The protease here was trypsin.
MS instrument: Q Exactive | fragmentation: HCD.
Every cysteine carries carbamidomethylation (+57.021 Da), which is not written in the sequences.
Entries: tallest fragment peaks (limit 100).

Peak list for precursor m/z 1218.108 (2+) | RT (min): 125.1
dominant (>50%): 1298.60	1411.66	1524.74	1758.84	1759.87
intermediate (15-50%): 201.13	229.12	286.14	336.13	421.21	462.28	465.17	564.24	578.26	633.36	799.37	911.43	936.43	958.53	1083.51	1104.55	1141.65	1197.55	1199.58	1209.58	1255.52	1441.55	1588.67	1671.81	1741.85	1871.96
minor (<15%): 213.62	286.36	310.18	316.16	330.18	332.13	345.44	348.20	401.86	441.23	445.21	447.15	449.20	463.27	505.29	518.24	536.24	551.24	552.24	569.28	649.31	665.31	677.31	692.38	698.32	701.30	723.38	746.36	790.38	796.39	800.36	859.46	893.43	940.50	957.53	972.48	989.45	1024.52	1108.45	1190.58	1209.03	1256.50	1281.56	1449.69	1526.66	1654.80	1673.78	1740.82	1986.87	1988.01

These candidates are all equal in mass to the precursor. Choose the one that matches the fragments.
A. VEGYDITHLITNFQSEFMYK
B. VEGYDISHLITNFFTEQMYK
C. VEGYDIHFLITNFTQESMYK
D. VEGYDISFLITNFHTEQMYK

Answer D: VEGYDISFLITNFHTEQMYK. Count the b and y ions that match: 8 for A, 12 for B, 8 for C and 19 for D.

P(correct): 0.90
Annotated peaks:
201.13,a2
229.12,b2
286.14,b3
310.18,y2
421.21,a4
449.20,b4
465.17,internal EGYD
536.24,a5
564.24,b5
569.28,y4
677.31,b6
698.32,y5
746.36,b7-H2O
799.37,y6
893.43,b8-H2O
911.43,b8
936.43,y7
989.45,b17-NH3^2
1024.52,b9
1083.51,y8
1197.55,y9
1209.58,prec-NH3^2
1281.56,y10-NH3
1298.60,y10
1411.66,y11
1524.74,y12
1654.80,y13-NH3
1671.81,y13
1740.82,y14-H2O
1741.85,y14-NH3
1758.84,y14
1871.96,y15